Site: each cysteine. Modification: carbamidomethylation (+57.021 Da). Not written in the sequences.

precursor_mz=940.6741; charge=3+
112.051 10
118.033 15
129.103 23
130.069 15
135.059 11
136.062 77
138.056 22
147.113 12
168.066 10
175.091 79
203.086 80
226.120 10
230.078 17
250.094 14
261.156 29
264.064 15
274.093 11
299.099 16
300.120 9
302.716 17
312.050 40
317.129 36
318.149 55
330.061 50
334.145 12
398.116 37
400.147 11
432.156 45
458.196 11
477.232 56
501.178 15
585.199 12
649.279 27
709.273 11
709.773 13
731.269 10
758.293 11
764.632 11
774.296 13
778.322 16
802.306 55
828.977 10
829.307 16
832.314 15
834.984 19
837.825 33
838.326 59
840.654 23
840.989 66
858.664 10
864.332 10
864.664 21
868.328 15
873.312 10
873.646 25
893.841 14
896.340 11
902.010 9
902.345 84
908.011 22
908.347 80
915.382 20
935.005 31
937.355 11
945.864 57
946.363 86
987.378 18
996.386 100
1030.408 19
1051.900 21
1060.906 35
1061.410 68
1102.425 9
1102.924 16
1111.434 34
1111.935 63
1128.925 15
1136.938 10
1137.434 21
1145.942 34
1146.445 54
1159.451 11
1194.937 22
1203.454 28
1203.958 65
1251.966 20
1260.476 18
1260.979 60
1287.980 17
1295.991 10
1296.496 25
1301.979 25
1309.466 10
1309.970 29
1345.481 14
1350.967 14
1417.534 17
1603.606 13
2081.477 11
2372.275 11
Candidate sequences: {"MANDS(ph)TETSEAGEEEEDHEGDSENK": "tentative", "MANDST(ph)ETSEAGEEEEDHEGDSENK": "doubtful", "MANDSTET(ph)SEAGEEEEDHEGDSENK": "doubtful"}
Positional isomers that this scan does not fully resolve.
Protein: Synaptic vesicle membrane protein VAT-1 homolog-like (VAT1L, Q9HCJ6); Location: 388-412; Organism: Homo sapiens; Observed mass: 2819.000 Da
Annotation for the leading candidate: 129.103 -> y1-H2O; 147.113 -> y1; 175.091 -> a2; 203.086 -> b2; 230.078 -> internal ND; 261.156 -> y2; 317.129 -> b3; 432.156 -> b4; 458.196 -> y8^2; 477.232 -> y4; 501.178 -> b5-H3PO4; 649.279 -> y6; 709.273 -> y12^2; 709.773 -> y12^2 isotope; 731.269 -> b7-H3PO4; 778.322 -> y7; 802.306 -> y14^2; 829.307 -> y15-NH3^2; 832.314 -> b8-H3PO4; 837.825 -> y15^2; 838.326 -> y15^2 isotope; 873.312 -> y23^3; 873.646 -> y23^3 isotope; 893.841 -> y16-NH3^2; 902.345 -> y16^2; 908.011 -> precursor-H3PO4^3; 915.382 -> y8; 935.005 -> precursor-NH3^3; 937.355 -> y17-NH3^2; 945.864 -> y17^2; 946.363 -> y17^2 isotope; 987.378 -> y18-H2O^2; 996.386 -> y18^2; 1030.408 -> y9; 1051.900 -> y19-H2O^2; 1060.906 -> y19^2; 1061.410 -> y19^2 isotope; 1102.425 -> y20-H2O^2; 1102.924 -> y20-NH3^2; 1111.434 -> y20^2; 1111.935 -> y20^2 isotope; 1145.942 -> y21-H3PO4^2; 1146.445 -> y21-H3PO4^2 isotope; 1159.451 -> y10; 1194.937 -> y21^2; 1203.454 -> y22-H3PO4^2; 1203.958 -> y22-H3PO4^2 isotope; 1260.476 -> y23-H3PO4^2; 1295.991 -> y24-H3PO4^2; 1296.496 -> y24-H3PO4^2 isotope; 1309.466 -> y23^2; 1309.970 -> y23^2 isotope; 1417.534 -> y12; 1603.606 -> y14

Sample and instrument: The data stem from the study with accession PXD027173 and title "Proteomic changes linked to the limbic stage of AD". The sample under study is from Homo sapiens. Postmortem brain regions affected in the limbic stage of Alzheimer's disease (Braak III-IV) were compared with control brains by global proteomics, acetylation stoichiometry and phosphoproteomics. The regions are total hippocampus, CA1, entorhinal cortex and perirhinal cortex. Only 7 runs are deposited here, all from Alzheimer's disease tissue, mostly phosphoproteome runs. Experimental condition: material: brain tissue, perirhinal cortex; clinical group: Alzheimer's disease (Braak stage III-IV); extract: Fe(III)-IMAC phosphopeptide enrichment. Enzyme used for proteolysis: trypsin. The mass spectrometer used was Q Exactive HF, with HCD as the fragmentation method.